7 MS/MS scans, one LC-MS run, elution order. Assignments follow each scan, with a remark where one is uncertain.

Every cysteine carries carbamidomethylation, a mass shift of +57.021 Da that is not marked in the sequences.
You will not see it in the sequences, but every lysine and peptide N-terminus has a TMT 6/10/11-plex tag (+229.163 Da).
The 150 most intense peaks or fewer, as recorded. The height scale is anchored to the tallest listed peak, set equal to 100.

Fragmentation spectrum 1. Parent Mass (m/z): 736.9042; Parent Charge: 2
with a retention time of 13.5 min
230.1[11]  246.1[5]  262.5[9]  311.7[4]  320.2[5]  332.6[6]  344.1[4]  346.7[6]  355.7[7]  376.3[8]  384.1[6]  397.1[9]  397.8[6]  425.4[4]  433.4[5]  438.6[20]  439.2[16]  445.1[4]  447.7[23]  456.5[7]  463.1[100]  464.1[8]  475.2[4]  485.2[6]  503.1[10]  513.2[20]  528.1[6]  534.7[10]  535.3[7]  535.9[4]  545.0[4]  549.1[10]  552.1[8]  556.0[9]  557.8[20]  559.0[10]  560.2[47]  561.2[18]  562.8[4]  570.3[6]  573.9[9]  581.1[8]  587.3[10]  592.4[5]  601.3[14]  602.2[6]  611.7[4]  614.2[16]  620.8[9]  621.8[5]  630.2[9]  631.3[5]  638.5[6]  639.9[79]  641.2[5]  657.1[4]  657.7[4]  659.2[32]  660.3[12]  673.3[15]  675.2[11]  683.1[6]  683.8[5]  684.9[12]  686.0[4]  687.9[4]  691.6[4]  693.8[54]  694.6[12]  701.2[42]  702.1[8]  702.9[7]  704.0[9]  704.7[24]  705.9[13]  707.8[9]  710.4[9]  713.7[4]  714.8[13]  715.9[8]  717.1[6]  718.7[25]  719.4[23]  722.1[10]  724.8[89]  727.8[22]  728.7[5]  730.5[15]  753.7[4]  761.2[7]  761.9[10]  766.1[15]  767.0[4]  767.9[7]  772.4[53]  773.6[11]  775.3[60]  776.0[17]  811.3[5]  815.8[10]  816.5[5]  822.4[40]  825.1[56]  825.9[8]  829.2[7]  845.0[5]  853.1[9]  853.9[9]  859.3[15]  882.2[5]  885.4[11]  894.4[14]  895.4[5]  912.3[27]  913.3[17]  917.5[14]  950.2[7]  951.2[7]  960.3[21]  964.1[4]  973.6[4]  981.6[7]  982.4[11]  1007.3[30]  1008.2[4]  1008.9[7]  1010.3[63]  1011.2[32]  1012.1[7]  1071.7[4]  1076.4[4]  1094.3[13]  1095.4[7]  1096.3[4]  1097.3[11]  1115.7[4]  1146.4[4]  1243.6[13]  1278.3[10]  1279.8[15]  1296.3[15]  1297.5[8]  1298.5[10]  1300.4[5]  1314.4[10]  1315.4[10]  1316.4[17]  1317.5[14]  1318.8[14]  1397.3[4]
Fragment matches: 376.3 -> y1, 384.1 -> b2, 445.1 -> y2-H2O, 463.1 -> y2, 464.1 -> y2 M+1, 485.2 -> a3, 513.2 -> b3, 560.2 -> y3-H2O, 561.2 -> y3-H2O M+1, 573.9 -> y9^2, 614.2 -> b4, 675.2 -> y4, 701.2 -> b5, 702.1 -> b5 M+1, 727.8 -> precursor-H2O^2, 772.4 -> y5, 859.3 -> y6, 960.3 -> y7, 1010.3 -> b8, 1011.2 -> b8 M+1, 1097.3 -> b9, 1146.4 -> y9
Peptide: PGETSPPDSK, 99%
Calculated mass: 1471.7924 Da | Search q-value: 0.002 | Species: Homo sapiens | Order not shown by the fragments: P7-D8

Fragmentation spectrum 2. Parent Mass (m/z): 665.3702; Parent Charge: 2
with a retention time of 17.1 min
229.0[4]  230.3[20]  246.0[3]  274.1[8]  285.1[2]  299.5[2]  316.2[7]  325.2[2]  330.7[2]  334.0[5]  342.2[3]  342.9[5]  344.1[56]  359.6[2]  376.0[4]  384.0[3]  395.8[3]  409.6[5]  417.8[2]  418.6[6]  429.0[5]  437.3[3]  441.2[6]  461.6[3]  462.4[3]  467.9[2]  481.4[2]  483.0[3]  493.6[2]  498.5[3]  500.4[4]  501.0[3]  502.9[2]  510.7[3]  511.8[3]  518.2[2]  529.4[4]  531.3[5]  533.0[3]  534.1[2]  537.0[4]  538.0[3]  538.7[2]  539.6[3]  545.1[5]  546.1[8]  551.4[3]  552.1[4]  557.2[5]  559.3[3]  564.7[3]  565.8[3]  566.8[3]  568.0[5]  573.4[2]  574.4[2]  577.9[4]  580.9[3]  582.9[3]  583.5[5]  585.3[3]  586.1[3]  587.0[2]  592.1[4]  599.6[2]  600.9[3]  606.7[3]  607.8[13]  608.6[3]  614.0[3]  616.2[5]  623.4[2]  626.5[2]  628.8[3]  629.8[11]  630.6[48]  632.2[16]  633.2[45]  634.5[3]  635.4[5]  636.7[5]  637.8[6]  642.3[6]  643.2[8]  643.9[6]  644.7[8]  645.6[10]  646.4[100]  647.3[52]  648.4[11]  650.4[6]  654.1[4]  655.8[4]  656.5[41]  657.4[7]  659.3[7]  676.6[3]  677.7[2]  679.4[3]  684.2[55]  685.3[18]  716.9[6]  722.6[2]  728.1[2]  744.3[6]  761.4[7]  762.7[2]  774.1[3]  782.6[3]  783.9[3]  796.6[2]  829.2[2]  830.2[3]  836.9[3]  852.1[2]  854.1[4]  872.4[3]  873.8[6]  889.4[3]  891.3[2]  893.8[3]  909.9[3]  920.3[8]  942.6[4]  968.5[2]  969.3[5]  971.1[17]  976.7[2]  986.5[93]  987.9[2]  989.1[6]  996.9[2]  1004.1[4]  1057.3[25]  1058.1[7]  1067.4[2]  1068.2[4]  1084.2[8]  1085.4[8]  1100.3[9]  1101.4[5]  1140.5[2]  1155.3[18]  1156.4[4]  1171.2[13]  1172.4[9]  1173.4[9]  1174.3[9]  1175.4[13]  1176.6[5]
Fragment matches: 246.0 -> y2, 344.1 -> b1, 559.3 -> y5, 646.4 -> y6, 647.3 -> y6 M+1, 656.5 -> precursor-H2O^2, 684.2 -> b4, 685.3 -> b4 M+1, 761.4 -> y7, 889.4 -> y8, 971.1 -> b7, 986.5 -> y9, 1084.2 -> b8, 1155.3 -> b9, 1156.4 -> b9 M+1
Peptide: NPQN[+0.9840]STVLAR, 99%
Calculated mass: 1328.7251 Da | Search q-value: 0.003 | Species: Homo sapiens | Order not shown by the fragments: T6-V7

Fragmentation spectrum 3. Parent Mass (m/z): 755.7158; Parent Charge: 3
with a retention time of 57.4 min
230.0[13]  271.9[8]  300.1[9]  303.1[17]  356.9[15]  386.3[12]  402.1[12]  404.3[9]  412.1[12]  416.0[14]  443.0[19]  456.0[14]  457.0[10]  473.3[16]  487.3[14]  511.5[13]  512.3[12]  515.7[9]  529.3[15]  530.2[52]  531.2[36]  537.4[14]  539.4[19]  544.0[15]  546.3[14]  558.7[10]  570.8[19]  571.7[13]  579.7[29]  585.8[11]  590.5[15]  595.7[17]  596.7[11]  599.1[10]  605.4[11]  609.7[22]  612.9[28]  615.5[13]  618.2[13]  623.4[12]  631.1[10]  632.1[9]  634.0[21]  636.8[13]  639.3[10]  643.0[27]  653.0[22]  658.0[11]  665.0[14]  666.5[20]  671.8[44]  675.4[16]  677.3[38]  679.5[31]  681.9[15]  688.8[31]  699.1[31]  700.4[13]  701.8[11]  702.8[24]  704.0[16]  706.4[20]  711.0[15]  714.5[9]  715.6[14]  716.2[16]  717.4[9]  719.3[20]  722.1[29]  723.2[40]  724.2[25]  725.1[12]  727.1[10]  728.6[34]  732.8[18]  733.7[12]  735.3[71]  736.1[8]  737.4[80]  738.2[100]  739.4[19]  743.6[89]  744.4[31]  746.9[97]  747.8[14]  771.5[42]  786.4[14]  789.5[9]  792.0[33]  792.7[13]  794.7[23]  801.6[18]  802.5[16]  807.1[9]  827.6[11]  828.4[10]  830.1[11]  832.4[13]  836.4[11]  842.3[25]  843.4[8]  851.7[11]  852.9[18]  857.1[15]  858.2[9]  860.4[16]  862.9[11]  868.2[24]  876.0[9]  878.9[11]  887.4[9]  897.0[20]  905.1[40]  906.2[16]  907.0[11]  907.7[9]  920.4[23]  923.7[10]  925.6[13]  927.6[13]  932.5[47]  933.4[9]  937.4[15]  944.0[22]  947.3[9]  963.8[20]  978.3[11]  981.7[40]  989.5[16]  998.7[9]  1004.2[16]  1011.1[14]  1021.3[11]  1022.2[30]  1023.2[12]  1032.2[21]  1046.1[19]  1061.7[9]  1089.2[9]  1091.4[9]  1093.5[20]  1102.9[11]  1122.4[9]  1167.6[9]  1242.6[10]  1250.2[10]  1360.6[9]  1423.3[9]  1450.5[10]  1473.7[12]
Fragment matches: 303.1 -> y2, 402.1 -> y3, 416.0 -> b2, 530.2 -> y5, 544.0 -> b3, 579.7 -> b9^2, 623.4 -> b10^2, 671.8 -> b11-H2O^2, 677.3 -> y6, 719.3 -> y13^2, 737.4 -> b12^2, 771.5 -> b5, 792.0 -> y7, 794.7 -> b13^2, 897.0 -> b15^2, 905.1 -> y8, 906.2 -> y8 M+1, 932.5 -> b16^2, 981.7 -> b17^2, 1046.1 -> b18^2
Peptide: SVQVQGDNTSDLDFGAVQR, 99%
Calculated mass: 2264.1236 Da | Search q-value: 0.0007 | Species: Homo sapiens | Order not shown by the fragments: S1-V2, V4-Q5, D7-T9

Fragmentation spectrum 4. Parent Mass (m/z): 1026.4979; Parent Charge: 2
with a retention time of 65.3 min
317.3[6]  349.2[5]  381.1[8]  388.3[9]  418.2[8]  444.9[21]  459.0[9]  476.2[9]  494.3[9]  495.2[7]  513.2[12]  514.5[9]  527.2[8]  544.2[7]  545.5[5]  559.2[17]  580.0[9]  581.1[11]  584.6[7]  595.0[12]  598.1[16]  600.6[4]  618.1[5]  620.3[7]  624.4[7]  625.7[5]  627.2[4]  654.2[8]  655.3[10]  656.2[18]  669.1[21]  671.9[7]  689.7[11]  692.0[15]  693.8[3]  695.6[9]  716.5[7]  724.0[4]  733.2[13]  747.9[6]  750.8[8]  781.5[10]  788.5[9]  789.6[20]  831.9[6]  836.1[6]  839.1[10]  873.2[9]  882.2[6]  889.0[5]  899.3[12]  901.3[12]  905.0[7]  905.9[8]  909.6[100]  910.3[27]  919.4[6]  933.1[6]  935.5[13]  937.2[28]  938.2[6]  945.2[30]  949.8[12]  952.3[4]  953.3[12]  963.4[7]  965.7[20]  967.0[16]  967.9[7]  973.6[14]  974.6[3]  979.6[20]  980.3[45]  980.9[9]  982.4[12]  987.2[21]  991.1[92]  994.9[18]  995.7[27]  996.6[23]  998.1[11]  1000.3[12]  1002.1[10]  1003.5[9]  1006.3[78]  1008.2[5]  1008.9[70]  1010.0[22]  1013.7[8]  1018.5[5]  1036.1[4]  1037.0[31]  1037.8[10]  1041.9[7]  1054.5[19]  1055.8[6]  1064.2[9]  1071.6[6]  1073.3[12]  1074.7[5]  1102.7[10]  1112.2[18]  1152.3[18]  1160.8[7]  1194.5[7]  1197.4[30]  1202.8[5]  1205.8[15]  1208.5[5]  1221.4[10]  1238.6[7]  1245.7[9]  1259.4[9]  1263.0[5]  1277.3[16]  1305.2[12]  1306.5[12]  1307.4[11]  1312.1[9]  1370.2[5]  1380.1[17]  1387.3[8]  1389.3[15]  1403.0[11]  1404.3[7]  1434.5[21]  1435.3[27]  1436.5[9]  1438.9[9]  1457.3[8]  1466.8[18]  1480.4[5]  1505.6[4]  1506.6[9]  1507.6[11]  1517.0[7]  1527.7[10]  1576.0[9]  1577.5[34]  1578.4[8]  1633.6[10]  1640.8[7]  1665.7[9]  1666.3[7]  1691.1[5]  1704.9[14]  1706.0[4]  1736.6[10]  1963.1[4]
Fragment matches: 388.3 -> b2, 444.9 -> b3, 476.2 -> y4, 544.2 -> b4, 618.1 -> y6, 654.2 -> b5-H2O, 655.3 -> b5-NH3, 901.3 -> y9-H2O, 919.4 -> y9, 979.6 -> b7, 1018.5 -> b8-H2O, 1073.3 -> y11, 1434.5 -> b12, 1505.6 -> b13, 1704.9 -> b15, 1706.0 -> b15 M+1
Peptide: SAGVQCFGPTAEAAQLES, 40%

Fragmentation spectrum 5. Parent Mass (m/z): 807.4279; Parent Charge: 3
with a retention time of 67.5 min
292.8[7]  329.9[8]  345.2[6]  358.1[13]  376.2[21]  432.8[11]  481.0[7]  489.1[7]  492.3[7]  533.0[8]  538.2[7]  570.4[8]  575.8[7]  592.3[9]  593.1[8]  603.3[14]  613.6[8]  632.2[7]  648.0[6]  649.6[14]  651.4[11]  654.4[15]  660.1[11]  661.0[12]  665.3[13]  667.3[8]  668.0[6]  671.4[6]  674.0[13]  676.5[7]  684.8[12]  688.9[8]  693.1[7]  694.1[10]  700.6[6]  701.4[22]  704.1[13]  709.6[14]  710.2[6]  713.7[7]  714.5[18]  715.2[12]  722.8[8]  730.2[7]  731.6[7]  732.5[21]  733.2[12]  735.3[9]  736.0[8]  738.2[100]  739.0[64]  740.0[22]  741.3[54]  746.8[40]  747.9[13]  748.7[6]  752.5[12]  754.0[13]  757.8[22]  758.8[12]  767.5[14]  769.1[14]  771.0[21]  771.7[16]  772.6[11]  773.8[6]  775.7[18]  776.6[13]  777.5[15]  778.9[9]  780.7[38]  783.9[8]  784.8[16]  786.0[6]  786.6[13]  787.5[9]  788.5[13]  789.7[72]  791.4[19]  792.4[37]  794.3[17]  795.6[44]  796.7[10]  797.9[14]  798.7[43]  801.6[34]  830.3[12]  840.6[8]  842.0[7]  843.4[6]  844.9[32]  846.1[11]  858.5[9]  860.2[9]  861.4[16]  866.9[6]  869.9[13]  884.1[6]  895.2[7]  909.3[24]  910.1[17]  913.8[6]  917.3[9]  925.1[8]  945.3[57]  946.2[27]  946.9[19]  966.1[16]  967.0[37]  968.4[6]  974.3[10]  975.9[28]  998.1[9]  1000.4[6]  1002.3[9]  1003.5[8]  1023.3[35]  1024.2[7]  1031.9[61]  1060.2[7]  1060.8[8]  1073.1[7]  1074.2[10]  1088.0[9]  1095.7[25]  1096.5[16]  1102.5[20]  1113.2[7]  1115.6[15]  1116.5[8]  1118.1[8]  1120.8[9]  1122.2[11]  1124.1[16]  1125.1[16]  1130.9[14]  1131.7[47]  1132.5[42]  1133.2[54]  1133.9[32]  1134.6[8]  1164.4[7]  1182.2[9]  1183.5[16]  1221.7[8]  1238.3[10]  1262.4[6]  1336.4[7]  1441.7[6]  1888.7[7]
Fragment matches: no ion series assigned
Peptide: none found

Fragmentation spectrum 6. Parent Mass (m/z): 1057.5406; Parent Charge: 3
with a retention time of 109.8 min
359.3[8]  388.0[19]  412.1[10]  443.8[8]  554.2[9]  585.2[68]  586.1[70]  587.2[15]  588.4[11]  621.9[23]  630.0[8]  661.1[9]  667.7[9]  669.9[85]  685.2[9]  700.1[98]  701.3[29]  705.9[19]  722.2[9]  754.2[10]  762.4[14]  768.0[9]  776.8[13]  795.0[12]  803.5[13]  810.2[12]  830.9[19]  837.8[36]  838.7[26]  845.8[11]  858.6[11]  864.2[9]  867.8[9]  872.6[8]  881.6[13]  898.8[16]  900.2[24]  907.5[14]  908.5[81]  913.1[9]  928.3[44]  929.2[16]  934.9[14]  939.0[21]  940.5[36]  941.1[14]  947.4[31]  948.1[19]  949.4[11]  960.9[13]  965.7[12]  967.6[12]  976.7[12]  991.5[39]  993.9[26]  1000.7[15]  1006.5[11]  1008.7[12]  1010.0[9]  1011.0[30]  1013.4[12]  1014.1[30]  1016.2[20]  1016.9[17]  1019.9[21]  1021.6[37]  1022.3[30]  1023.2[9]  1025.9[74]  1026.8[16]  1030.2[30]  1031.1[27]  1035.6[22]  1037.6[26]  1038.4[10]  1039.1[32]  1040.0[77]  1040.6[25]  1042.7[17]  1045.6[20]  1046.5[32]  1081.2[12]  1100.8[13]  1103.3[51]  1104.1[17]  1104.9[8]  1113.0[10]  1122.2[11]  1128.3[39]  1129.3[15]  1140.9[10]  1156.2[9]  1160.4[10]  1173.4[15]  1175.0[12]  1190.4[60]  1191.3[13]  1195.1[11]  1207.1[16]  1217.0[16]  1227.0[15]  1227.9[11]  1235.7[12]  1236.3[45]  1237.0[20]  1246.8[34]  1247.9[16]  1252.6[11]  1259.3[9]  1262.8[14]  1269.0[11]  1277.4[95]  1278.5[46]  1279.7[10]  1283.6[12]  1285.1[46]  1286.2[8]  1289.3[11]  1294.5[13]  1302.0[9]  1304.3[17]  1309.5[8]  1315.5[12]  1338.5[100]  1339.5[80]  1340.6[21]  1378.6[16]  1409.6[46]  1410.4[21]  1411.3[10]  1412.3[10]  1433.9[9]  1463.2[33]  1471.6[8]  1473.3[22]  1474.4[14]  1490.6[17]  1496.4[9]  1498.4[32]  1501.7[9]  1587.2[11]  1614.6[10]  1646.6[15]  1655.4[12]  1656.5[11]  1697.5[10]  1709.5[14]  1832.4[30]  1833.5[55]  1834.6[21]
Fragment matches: 388.0 -> b2, 554.2 -> a4, 585.2 -> y5, 669.9 -> y12^2, 700.1 -> y6, 701.3 -> y6 M+1, 722.2 -> b6-H2O, 837.8 -> b15^2, 898.8 -> y17^2, 928.3 -> y8, 929.2 -> y8 M+1, 947.4 -> y18^2, 991.5 -> y19^2, 1021.6 -> b19^2, 1103.3 -> b9, 1128.3 -> y10, 1129.3 -> y10 M+1, 1190.4 -> b10, 1191.3 -> b10 M+1, 1236.3 -> b23^2, 1277.4 -> b11, 1278.5 -> b11 M+1, 1338.5 -> y12, 1339.5 -> y12 M+1, 1409.6 -> y13, 1410.4 -> y13 M+1, 1463.2 -> b27^2, 1498.4 -> b28^2
Peptide: SAPPASSLYSSPVNSSAPLAEDIDPELAR, 90%
Calculated mass: 3169.5982 Da | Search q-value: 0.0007 | Species: Homo sapiens | Order not shown by the fragments: S1-A2, P3-Y9, V13-S15, P18-L19, A20-E21, D22-I23, P25-L27

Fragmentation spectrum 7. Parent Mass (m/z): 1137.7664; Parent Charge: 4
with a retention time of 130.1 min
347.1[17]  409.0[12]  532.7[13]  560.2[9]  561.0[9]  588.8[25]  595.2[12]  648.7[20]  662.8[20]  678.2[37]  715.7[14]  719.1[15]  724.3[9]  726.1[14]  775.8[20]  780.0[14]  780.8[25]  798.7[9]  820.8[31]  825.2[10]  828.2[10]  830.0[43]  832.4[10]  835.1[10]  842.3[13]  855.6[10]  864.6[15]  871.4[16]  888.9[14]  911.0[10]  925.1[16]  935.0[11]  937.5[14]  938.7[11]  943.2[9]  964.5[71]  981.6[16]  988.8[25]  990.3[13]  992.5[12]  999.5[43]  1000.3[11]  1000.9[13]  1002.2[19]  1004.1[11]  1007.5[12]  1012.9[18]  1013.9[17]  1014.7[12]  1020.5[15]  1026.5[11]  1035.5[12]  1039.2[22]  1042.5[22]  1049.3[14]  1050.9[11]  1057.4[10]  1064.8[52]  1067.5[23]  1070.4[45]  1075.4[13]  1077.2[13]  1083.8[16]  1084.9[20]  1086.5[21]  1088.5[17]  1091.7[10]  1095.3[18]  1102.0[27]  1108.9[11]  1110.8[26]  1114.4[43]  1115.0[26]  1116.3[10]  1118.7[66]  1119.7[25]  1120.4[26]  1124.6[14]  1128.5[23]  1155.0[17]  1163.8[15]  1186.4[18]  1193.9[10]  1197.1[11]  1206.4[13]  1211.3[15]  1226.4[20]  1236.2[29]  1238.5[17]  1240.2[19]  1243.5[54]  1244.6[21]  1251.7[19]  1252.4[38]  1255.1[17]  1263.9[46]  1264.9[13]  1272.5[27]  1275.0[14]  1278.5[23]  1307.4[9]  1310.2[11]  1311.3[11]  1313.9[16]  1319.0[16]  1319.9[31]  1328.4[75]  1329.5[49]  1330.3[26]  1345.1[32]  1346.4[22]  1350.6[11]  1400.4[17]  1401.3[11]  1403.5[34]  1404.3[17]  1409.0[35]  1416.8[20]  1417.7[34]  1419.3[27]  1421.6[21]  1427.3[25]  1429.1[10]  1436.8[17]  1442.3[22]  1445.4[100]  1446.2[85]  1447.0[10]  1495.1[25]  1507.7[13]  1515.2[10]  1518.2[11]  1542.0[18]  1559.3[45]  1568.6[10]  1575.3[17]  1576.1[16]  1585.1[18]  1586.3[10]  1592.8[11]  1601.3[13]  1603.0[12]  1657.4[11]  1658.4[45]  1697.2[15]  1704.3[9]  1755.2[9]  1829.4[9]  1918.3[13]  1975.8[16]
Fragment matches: 561.0 -> y5, 678.2 -> b4, 724.3 -> y6, 871.4 -> y7, 999.5 -> b7, 1000.3 -> b7 M+1, 1057.4 -> y8, 1070.4 -> b8, 1114.4 -> y9, 1120.4 -> y19^2, 1206.4 -> y21^2, 1263.9 -> y22^2, 1328.4 -> y23^2, 1445.4 -> y25^2, 1559.3 -> y27^2
Peptide: AVYDYSAADEDEVSFQDGDTIVNVQQIDDGWM[+15.9949]YGTVER isolated at M+2, 75%; else AVYDYSAADEDEVSFQDGDTIVN[+0.9840]VQQIDDGWM[+15.9949]YGTVER isolated at M+1, 10%
Species: Homo sapiens

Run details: The origin of the sample is Homo sapiens. The sample: material: cells (streptavidin-enriched proximity-labeled proteins); genotype: doxycycline-inducible AT1R-APEX overexpression; extract: biotin-streptavidin enrichment; method: TMT multiplexed labeling, Orbitrap. Proteins were subjected to digestion with trypsin. MS/MS fragmentation: CID. Expect fragment mass errors of up to 0.5 m/z.